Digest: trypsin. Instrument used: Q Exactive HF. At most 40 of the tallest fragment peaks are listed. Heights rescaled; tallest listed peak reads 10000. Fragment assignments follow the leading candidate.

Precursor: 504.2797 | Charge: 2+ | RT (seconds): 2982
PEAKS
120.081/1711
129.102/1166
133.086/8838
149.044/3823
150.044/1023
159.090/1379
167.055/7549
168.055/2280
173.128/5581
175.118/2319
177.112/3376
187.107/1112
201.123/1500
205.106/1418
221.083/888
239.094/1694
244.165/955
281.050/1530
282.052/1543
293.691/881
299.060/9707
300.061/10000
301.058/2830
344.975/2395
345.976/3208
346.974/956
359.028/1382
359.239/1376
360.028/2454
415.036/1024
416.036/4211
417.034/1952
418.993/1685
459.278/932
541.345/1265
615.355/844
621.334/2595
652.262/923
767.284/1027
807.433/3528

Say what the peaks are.
  175.118 y1 +R
  359.239 y3 +AL
  621.334 y5 +FD
  807.433 y7 +SV
  201.123 b2 +SL
  173.128 a2
  120.081 imm. F

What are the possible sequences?
1. SLSVFDALR, probability 98%

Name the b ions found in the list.
b2.